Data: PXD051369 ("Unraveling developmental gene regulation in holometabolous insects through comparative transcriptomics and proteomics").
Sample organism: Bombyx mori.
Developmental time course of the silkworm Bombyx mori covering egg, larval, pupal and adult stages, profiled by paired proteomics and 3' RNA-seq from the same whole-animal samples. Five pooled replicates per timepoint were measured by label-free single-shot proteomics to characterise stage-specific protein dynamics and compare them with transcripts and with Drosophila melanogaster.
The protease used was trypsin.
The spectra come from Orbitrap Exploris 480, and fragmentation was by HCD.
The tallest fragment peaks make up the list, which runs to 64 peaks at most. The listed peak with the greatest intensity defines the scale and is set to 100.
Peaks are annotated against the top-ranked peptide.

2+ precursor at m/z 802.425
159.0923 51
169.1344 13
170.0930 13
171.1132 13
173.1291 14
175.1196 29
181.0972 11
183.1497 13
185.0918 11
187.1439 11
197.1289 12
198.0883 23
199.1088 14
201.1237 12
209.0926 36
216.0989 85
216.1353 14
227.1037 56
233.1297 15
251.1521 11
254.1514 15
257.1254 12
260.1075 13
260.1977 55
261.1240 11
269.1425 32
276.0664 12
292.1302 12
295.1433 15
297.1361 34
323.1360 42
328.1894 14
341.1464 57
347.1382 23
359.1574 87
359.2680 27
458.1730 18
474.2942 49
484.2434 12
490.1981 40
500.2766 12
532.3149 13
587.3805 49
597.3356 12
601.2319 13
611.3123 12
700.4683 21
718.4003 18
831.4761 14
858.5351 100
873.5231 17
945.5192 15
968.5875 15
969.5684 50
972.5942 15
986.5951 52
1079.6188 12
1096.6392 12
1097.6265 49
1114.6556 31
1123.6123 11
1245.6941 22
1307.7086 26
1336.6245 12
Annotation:
int TN-H2O: 198.0883
int TN: 216.0989
b2-H2O+: 227.1037
int QQ: 257.1254
int MQ: 260.1075
y2+: 260.1977
int LDV: 328.1894
b3-H2O+: 341.1464
int TNM: 347.1382
b3+: 359.1574
y3+: 359.2680
y4+: 474.2942
b4+: 490.1981
y5+: 587.3805
b5-NH3+: 601.2319
y6+: 700.4683
y8+: 858.5351
y9-H2O+: 968.5875
y9-NH3+: 969.5684
y9+: 986.5951
y10-H2O+: 1096.6392
y10-NH3+: 1097.6265
y10+: 1114.6556
y11+: 1245.6941
ID: [Acetyl]-TTNMQQGTILDVLK - near certain, 99%
PTMs: acetylation on the N-terminus | Molecular formula: C68H118N18O24S | Calculated mass: 1602.8287 Da | Matched intensity: 58% | Bonds covered: 9 of 13 | Protein: Tropomyosin-1 (100101174, A0A8R2M529) | Location: 2-15 | Organism: Bombyx mori